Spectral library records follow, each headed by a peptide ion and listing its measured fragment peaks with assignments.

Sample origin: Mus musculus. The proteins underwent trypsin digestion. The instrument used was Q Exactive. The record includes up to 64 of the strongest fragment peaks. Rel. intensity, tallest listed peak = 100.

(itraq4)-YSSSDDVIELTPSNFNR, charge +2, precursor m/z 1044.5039
110.071 7
120.081 5 Imm-F
136.076 4 Imm-Y
145.109 38 tag ion
158.092 6 y1-NH3
175.119 24 y1
215.138 4 int(LT)
230.113 3
234.124 6 int(NF-CO)
243.133 4 int(IE)
262.118 4 int(NF)
272.135 10 y2-NH3
280.178 13 a1
281.125 4 int(PSN-H2O)
289.161 5 y2
291.214 6
299.135 10 int(PSN)
301.199 8
308.173 26 b1
395.205 6 b2
400.267 8
418.210 7
436.228 5 y3
454.241 4 a3
464.225 7 b3-H2O
476.211 4
477.211 6
482.239 8 b3
516.220 4
533.247 11 y4-NH3
534.243 4
546.576 3
551.258 6 b4-H2O
560.247 5 int(PSNFN)
569.269 4 b4
570.362 3
637.303 4 y5
666.287 5 b5-H2O
672.417 4
684.296 39 b5
700.308 7
701.413 4
717.332 15 y6-NH3
734.360 40 y6
772.433 4
781.315 8 b6-H2O
791.377 8
798.319 5
799.323 100 b6
805.762 4
835.406 17 y7
898.391 30 b7
948.486 22 y8
1011.473 8 b8
1059.522 4 y9-H2O
1077.535 20 y9
1140.518 8 b9
1190.618 23 y10
1289.685 18 y11
1404.711 8 y12
1405.716 11 y12 iso1
1512.729 4
1780.844 4 y16
1934.441 3
Confidence: 0.99

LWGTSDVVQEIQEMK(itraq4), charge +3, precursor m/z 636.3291
101.071 14 Imm-Q
102.055 10 Imm-E
110.071 14
120.081 32
130.065 8
136.076 10
141.102 31
145.108 16 tag ion
159.092 26 Imm-W
175.119 16
187.086 11
197.128 11
212.103 7
213.087 6
215.139 7
228.134 17 int(VQ)
230.113 8 int(QE-CO)
240.098 14 int(QE-H2O)
241.082 16
242.149 9 int(IQ)
258.108 36 int(QE)
272.175 22 a2
291.215 88 y1
300.170 21 b2
302.134 9 int(SDV)
331.176 15 y4-H2O++
343.123 7
353.181 7 int(QEI-H2O)
357.177 7 int(VQE)
361.134 10 int(GTSD)
371.192 9 int(QEI)
404.211 6
422.255 100 y2
430.244 8
442.191 10
449.285 8
460.204 9
507.267 8
517.294 8
529.204 6
533.287 36 y3-H2O
543.327 6
547.215 8
551.298 55 y3
564.315 8
584.353 7
638.310 9
642.288 8 b6-H2O
660.296 13 b6
661.350 19 y4-H2O
662.331 61 y4-NH3
679.356 49 y4
691.397 7
714.345 7
731.373 9 a7
741.357 15 b7-H2O
759.368 23 b7
776.316 17
792.441 23 y5
794.372 8
903.466 6 y6-H2O
921.484 18 y6
1032.514 10 y7-NH3
1049.541 9 y7
Confidence: 0.99